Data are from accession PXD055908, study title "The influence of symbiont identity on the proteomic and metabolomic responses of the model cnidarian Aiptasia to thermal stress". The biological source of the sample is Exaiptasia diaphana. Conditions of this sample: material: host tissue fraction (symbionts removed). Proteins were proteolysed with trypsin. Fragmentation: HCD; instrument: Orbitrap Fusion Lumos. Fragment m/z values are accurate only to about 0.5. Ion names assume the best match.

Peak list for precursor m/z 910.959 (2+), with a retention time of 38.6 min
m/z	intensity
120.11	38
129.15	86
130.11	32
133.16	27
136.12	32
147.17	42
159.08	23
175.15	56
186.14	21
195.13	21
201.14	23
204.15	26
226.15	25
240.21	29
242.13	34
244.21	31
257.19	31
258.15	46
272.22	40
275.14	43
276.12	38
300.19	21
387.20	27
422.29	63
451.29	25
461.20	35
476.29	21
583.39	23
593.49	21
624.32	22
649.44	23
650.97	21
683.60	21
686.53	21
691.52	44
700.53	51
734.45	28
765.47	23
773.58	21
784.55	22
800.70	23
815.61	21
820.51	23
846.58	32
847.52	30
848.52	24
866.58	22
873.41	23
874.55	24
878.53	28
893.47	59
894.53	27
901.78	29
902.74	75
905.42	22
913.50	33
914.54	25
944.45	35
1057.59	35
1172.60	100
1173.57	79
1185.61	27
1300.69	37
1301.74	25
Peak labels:
y1 +K 147.17
y2 +Q 275.14
y3 +F 422.29
y5 +KV 649.44
b8 873.41
b9 +A 944.45
b10 +L 1057.59
b11 +D 1172.60
b12 +K 1300.69
b12²⁺ 650.97
b13²⁺ +V 700.53
y1-H2O 129.15
y2-H2O 257.19
imm F 120.11
b11 iso1 1173.57
b12 iso1 1301.74
Top hit: NGTDVDRDALDKVFQK (near certain)
PTMs: none
Matched intensity: 34%
Cleavages seen: 8 of 15
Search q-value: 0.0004
Residues whose order the peaks leave open: N1-D8